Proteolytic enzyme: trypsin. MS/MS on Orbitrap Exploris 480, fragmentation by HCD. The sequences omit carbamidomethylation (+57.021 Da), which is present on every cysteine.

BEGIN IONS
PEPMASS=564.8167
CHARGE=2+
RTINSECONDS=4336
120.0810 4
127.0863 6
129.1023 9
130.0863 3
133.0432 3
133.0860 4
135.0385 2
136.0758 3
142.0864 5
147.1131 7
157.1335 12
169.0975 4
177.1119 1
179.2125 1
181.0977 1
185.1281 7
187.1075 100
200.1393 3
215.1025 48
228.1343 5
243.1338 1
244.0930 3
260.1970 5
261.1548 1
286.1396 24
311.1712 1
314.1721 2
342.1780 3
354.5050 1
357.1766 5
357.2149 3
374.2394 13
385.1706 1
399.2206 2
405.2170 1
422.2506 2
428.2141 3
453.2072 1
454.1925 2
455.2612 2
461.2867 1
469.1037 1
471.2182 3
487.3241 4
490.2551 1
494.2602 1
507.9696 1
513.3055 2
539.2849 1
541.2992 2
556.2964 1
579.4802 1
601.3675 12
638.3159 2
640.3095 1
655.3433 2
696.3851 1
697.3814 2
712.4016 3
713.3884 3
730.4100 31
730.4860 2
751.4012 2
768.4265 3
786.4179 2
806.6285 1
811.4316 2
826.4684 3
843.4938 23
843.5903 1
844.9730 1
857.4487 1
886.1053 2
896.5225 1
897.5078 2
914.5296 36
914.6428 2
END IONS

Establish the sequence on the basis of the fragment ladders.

From precursor m/z 564.8167 and charge 2+, the neutral mass comes to 1127.619 Da.

From a start of water plus a proton (19.018), the y ions read from the C-terminal end:
y1 147.1131: +128.0953 = K
y2 260.1970: +113.0839 = L/I
y3 374.2394: +114.0424 = N
y4 487.3241: +113.0847 = L/I
y5 601.3675: +114.0434 = N
y6 730.4100: +129.0425 = E
y7 843.4938: +113.0838 = L/I
y8 914.5296: +71.0358 = A
Gap between the last y ion and the whole peptide (MH+): 214.10 = a gap consistent with D + V

b ladder (N-terminus first), start = proton (1.007):
b2 215.1025: +214.0952 = a gap consistent with D + V
b3 286.1396: +71.0371 = A
b4 399.2206: +113.0810 = L/I

What the steps support is <214.0952>ALENLNLK; they leave the rest open. L stands for leucine or isoleucine, which have the same mass.

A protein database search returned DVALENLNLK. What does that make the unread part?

214.0952: DV, 214.095 by calculation
Calculated mass 1127.619 Da; observed 1127.619 Da.

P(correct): 0.99
Identified fragments: 187.1075 = a(2); 215.1025 = b(2); 914.5296 = y(8); 730.4100 = y(6); 286.1396 = b(3); 843.4938 = y(7); 374.2394 = y(3); 157.1335 = int(AL-CO); 601.3675 = y(5); 129.1023 = y(1)-H2O; 147.1131 = y(1); 185.1281 = int(AL); 260.1970 = y(2); 228.1343 = int(NL); 357.1766 = int(LEN); 487.3241 = y(4); 244.0930 = int(EN); 357.2149 = y(3)-NH3; 130.0863 = y(1)-NH3; 428.2141 = int(ALEN); 342.1780 = int(NLN); 712.4016 = y(6)-H2O; 713.3884 = y(6)-NH3; 200.1393 = int(NL-CO); 471.2182 = int(ENLN); 826.4684 = y(7)-NH3; 422.2506 = y(7)(2+); 897.5078 = y(8)-NH3; 399.2206 = b(4); 455.2612 = int(NLNL); 314.1721 = int(ALE); 243.1338 = int(LE); 896.5225 = y(8)-H2O